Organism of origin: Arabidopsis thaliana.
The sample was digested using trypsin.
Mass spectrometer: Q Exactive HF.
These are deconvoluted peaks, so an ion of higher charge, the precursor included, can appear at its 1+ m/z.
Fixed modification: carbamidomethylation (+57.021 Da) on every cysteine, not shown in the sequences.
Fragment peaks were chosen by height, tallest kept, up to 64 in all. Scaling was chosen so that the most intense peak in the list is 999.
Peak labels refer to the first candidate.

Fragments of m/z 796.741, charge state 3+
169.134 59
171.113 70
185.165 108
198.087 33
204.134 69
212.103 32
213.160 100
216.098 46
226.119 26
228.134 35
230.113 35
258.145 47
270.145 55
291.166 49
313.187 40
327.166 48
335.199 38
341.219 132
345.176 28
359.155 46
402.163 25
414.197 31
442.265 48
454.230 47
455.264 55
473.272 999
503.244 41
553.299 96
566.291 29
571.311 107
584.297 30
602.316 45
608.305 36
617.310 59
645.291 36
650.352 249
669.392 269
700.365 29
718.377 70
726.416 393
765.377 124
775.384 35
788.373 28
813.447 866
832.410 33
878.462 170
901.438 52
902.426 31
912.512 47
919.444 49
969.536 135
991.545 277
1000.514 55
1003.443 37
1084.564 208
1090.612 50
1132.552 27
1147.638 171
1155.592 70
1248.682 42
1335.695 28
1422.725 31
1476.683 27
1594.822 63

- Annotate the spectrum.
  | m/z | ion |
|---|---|
| 204.134 | y2+ +GK |
| 473.272 | y5+ +PAT |
| 669.392 | y7+ +PV |
| 335.199 | y7++ |
| 726.416 | y8+ +G |
| 813.447 | y9+ +S |
| 912.512 | y10+ +V |
| 969.536 | y11+ +G |
| 1084.564 | y12+ +D |
| 1155.592 | y13+ +A |
| 213.160 | b2+ +IV |
| 341.219 | b3+ +Q |
| 442.265 | b4+ +T |
| 571.311 | b5+ +E |
| 718.377 | b6+ +F |
| 832.410 | b8+ +GG |
| 919.444 | b9+ +S |
| 1132.552 | b11+ +VN |
| 1476.683 | b15+ |
| 455.264 | y5-H2O+ |
| 228.134 | y5-H2O++ |
| 553.299 | b5-H2O+ |
| 700.365 | b6-H2O+ |
| 901.438 | b9-H2O+ |
| 902.426 | b9-NH3+ |
| 1000.514 | b10-H2O+ |
| 185.165 | a2+ |
| 198.087 | internal-NT-H2O |
| 212.103 | internal-QT-H2O |
| 216.098 | internal-NT |
| 230.113 | internal-QT |
| 270.145 | internal-PAT |
| 327.166 | internal-PATG |
| 359.155 | internal-QTE |
| 402.163 | internal-NTAD |

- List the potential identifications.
  * IVQTEFGGSVNTADGVSGPVPATGK | almost certain

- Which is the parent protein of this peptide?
  Protein SWOLLEN 1 (SWO1, F4JP43), residues 1505 to 1529; the same sequence is also encoded elsewhere (other genes: 5).

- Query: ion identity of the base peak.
  Peak at m/z 473.272, assigned y5+: the last 5 residues (PATGK), charge 1+.

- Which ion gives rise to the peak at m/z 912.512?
  It is y10+ at m/z 912.512: the last 10 residues (VSGPVPATGK), charge 1+.

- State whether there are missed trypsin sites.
  None present.